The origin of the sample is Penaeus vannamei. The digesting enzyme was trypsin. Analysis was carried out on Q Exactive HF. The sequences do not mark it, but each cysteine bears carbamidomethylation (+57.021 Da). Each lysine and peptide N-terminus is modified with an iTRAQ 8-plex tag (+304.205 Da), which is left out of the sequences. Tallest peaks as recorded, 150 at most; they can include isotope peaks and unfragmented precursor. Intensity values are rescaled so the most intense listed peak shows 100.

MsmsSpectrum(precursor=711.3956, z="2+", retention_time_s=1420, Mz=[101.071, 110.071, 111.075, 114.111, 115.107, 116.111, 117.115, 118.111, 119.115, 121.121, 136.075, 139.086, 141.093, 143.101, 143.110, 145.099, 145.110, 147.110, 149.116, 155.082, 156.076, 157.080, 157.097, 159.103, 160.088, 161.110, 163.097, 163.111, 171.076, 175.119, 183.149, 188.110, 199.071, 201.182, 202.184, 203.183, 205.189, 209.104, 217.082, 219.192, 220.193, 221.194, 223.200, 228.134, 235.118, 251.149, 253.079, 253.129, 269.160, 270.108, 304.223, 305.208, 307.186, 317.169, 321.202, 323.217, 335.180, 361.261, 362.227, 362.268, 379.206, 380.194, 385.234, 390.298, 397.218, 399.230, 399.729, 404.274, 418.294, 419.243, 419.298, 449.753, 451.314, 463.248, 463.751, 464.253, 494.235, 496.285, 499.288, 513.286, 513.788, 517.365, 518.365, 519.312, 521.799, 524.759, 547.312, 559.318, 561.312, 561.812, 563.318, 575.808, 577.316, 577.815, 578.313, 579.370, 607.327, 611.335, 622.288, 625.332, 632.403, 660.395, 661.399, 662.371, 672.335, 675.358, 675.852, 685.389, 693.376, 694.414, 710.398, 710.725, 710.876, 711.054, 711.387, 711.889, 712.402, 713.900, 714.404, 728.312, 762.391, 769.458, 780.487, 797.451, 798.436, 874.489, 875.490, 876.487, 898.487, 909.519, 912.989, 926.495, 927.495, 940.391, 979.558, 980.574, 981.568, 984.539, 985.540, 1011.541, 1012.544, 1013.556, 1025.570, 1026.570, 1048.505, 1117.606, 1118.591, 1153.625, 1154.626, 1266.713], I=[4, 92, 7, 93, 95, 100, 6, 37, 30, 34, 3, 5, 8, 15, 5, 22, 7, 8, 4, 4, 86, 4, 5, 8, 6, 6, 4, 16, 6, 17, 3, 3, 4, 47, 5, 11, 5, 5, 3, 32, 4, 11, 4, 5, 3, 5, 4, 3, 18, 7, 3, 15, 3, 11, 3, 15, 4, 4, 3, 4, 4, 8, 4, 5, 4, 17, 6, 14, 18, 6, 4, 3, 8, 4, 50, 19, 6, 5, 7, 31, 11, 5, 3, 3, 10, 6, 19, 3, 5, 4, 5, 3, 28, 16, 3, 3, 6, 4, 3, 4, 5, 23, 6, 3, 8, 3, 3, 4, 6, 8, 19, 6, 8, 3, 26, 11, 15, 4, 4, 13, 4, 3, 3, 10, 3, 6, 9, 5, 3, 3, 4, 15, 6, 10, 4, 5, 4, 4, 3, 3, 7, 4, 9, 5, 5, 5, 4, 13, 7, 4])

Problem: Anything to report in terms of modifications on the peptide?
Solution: Modifications to report: none.

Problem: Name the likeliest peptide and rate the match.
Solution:
1) NQIHEVQIH, confident, 99%

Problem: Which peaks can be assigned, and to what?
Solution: 101.071 imm Q, 110.071 imm H, 111.075 imm H 13C, 114.111 reporter ion, 115.107 reporter ion, 116.111 reporter ion, 117.115 reporter ion, 118.111 reporter ion, 119.115 reporter ion, 121.121 reporter ion, 156.076 y1, 157.080 y1 13C, 228.134 internal-VQ, 251.149 y2-18, 269.160 y2, 379.206 y3-18, 380.194 y3-17, 397.218 y3, 399.230 b4^2, 399.729 b4^2 13C, 463.751 b5^2, 464.253 b5^2 13C, 494.235 internal-HEVQ, 496.285 y4, 513.286 b6^2, 513.788 b6^2 13C, 519.312 a2, 547.312 b2, 577.316 b7^2, 577.815 b7^2 13C, 578.313 b7^2 13C2, 625.332 y5, 632.403 a3, 660.395 b3, 661.399 b3 13C, 711.387 precursor^2, 711.889 precursor^2 13C, 762.391 y6, 769.458 a4, 797.451 b4, 926.495 b5, 927.495 b5 13C, 1025.570 b6, 1026.570 b6 13C, 1153.625 b7, 1154.626 b7 13C, 1266.713 b8

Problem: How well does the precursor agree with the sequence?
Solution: Using the theoretical m/z of 711.3938, one obtains an error of +2.6 ppm.

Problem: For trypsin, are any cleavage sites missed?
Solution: The peptide contains none.

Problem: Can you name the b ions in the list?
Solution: b2, b3, b4, b5, b6, b7 and b8.